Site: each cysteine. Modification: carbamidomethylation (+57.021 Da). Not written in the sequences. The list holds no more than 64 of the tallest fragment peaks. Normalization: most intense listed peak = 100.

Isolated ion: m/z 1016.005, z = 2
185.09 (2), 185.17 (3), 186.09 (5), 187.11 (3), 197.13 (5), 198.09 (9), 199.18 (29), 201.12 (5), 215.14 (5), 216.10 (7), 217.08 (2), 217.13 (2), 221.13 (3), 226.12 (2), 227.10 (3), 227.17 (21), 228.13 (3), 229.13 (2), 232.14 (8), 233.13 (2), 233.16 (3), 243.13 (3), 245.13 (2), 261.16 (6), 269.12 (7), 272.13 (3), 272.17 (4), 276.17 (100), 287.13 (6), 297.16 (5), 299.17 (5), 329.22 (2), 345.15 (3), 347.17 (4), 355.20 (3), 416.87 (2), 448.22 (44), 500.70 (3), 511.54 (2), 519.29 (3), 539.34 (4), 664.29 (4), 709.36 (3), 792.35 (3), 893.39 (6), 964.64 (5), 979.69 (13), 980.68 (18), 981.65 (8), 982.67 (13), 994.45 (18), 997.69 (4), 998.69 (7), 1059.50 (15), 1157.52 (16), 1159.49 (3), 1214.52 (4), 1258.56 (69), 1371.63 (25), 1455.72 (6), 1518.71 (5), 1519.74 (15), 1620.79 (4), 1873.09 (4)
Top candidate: ILANTFITYTTQTDGDTR, 99%
PTMs: none | Molecular formula: C88H139N23O32 | Calculated mass: 2029.9956 Da | Matched intensity: 66% | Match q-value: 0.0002 | Order not fixed by the main ion series: A3-T5, T13-D14, G15-D16, T17-R18
Marked peaks: int. AN = 186.09, int. IT-H2O = 197.13, int. NT-H2O = 198.09, a2 = 199.18, int. IT = 215.14, int. NT = 216.10, int. TD = 217.08, b2 = 227.17, int. FI-CO = 233.16, int. FI = 261.16, int. ANT-H2O = 269.12, y2 = 276.17, int. ANT = 287.13, int. LAN = 299.17, y4 = 448.22, y6 = 664.29, y7 = 792.35, y8 = 893.39, y9 = 994.45, y10 = 1157.52, y11 = 1258.56, y12 = 1371.63, y13 = 1518.71

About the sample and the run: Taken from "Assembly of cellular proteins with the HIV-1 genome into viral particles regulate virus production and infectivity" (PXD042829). The specimen is from Homo sapiens. Proteolytic enzyme: trypsin. Spectra were acquired on Q Exactive. Charge deconvolution was applied to those fragments whose charge was readable.